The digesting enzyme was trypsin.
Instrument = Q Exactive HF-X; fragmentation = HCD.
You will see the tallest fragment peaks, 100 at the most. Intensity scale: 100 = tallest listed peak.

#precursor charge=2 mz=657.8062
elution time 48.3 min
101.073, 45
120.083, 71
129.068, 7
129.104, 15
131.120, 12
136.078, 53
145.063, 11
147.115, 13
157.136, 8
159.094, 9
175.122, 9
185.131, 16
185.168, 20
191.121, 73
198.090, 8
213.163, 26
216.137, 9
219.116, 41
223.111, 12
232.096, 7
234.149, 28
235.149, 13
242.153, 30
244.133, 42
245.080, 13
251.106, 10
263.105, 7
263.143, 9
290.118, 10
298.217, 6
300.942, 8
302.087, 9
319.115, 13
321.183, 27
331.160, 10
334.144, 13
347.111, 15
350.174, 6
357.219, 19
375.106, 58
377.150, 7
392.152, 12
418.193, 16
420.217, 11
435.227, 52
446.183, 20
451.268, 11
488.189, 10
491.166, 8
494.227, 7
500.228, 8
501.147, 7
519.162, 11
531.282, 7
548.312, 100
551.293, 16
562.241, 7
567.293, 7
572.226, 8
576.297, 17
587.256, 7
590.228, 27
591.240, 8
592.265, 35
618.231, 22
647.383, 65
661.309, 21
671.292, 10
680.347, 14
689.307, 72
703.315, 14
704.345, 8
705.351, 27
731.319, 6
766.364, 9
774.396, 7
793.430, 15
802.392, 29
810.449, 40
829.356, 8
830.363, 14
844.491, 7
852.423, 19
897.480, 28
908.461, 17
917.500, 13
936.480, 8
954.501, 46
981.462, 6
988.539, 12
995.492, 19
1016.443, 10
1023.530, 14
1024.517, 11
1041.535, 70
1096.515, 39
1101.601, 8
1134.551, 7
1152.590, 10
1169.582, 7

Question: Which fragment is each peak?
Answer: [(147.115, "y1"), (234.149, "y2"), (420.217, "y4"), (592.265, "y6"), (705.351, "y7"), (852.423, "y8"), (981.462, "y9"), (219.116, "b2"), (334.144, "b3"), (129.104, "y1-H2O"), (216.137, "y2-H2O"), (191.121, "a2"), (120.083, "imm(F)")]

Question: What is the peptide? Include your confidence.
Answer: AFDEFLGDADSK
How sure: high, 99%
Likely interfering peptide: FATSDLNDLYR (2+, m/z 657.83): y1 175.122, y5 680.347, y6 793.430, y7 908.461, y8 995.492